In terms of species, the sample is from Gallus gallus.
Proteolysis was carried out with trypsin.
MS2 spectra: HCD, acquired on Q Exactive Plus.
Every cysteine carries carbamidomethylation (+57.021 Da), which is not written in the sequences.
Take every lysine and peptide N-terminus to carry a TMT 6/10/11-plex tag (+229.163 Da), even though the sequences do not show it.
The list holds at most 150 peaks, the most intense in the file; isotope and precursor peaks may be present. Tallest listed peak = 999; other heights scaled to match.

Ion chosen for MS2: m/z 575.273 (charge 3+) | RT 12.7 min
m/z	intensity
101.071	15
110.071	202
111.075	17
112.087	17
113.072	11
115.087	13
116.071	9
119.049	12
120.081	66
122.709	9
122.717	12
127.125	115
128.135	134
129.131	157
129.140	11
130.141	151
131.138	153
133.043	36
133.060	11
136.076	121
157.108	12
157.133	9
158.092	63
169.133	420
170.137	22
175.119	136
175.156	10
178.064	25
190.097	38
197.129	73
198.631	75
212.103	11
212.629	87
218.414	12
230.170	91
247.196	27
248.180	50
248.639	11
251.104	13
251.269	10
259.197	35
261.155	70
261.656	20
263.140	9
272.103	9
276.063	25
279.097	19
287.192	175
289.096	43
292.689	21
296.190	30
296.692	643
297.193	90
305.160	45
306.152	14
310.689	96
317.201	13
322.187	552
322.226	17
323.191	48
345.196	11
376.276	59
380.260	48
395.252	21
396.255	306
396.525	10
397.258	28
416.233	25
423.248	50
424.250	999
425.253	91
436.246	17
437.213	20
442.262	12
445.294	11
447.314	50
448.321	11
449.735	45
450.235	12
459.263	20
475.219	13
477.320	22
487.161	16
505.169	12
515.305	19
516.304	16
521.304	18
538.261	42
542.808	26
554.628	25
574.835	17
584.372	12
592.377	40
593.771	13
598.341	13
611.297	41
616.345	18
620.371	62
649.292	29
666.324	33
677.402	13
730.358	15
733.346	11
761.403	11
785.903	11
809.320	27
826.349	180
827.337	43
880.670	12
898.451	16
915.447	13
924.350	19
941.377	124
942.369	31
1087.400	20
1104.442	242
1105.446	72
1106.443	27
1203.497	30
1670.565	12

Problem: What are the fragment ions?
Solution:
101.071	Imm-Q
110.071	Imm-H
111.075	Imm-H iso1
112.087	Imm-R-NH3
120.081	Imm-F
127.125	tag reporter
128.135	tag reporter
129.131	tag reporter
129.140	tag reporter
130.141	tag reporter
131.138	tag reporter
133.043	Imm-C(cam)
136.076	Imm-Y
157.108	y1-H2O
158.092	y1-NH3
169.133	internal PV-CO
170.137	internal PV-CO iso1
175.119	y1
197.129	internal PV
212.629	b2++
230.170	tag ion
251.104	internal YD-CO
259.197	a1
261.155	b3++
261.656	b3++ iso1
263.140	internal VY
276.063	internal DC
279.097	internal YD
287.192	b1
289.096	internal CQ
305.160	y2-NH3
310.689	b4++
322.187	y2
323.191	y2 iso1
396.255	a2
397.258	a2 iso1
424.250	b2
425.253	b2 iso1
437.213	y3
449.735	b6++
450.235	b6++ iso1
475.219	internal PVYD
505.169	internal DCQT
521.304	b3
538.261	y4
592.377	a4
620.371	b4
649.292	y5-NH3
666.324	y5
809.320	y6-NH3
826.349	y6
924.350	y7-NH3
941.377	y7
1104.442	y8
1105.446	y8 iso1
1106.443	y8 iso2

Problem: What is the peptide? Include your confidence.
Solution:
#1 GHPVYDCQTDFR, high, 99%